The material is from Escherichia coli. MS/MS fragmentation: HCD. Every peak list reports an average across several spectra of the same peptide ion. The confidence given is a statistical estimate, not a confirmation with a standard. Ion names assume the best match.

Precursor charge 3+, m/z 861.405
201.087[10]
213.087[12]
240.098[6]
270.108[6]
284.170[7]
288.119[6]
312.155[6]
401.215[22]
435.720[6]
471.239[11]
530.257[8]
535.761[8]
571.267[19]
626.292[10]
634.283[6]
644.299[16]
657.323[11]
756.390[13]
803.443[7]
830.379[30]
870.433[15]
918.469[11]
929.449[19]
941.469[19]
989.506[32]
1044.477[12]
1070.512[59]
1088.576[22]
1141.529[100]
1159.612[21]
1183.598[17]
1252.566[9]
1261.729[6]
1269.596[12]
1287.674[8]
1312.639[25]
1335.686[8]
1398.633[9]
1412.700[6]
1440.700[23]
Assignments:
y3	401.215
y4	530.257
y5	644.299
y6	830.379
y7	929.449
y8	1044.477
y9	1141.529
y9^2	571.267
b5	657.323
b6	756.390
b7	870.433
b7^2	435.720
b8	941.469
b8^2	471.239
b9	1070.512
b9^2	535.761
b10	1183.598
b11	1312.639
y5-H2O	626.292
y10-H2O	1252.566
AE internal	201.087
PD internal	213.087
PDV internal	312.155
Candidate: ERLEEVNAELEQ[Deamidated]PDVWNEPER
Reliability: 99%
Formula: C110H168N30O42
Calculated mass: 2581.1932 Da
Explained intensity: 70%
Source protein: Peptide chain release factor RF2 (prfB, P07012)
Species: Escherichia coli
Order not shown by the fragments: E1-E5, P19-R21